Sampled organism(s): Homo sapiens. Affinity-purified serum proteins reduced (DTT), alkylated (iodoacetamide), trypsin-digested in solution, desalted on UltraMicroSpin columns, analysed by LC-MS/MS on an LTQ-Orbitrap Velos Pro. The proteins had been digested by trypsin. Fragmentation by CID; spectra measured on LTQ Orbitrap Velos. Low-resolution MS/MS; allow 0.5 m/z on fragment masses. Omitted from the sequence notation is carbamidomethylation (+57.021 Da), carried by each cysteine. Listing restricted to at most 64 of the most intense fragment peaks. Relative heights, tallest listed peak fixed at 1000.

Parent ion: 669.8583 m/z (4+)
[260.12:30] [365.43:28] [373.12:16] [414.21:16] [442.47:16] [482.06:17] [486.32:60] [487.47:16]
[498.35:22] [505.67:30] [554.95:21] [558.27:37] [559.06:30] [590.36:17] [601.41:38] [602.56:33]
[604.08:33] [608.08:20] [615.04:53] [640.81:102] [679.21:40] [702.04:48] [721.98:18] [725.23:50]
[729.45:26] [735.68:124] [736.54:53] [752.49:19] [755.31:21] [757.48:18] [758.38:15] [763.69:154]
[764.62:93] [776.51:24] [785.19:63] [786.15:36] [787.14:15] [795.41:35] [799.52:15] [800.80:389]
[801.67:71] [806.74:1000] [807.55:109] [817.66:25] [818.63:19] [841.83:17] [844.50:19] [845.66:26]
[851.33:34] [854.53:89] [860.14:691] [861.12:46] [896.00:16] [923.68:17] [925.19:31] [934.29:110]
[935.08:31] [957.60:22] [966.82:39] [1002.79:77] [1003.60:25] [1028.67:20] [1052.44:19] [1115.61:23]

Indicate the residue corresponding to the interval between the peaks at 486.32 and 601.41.
A difference of 115.09 is observed; it matches aspartate (D), residue mass 115.03.

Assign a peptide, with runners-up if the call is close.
{"VCENAVHGQLVLQISAIDKDITPR": 0.99}

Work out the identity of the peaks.
260.12 = b2, 486.32 = y4, 487.47 = y4 isotope, 498.35 = b9++, 554.95 = b10++, 601.41 = y5, 615.04 = y11++, 729.45 = y6, 735.68 = y13++, 763.69 = y21+++, 785.19 = y14++, 800.80 = y22-H2O+++ or y22-NH3+++, 806.74 = y22+++, 860.14 = y23+++, 934.29 = y17++, 957.60 = y8, 1002.79 = y18++, 1115.61 = y10

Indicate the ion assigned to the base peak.
For m/z 806.74, the assignment is y22+++: the last 22 residues (ENAVHGQLVLQISAIDKDITPR), charge 3+.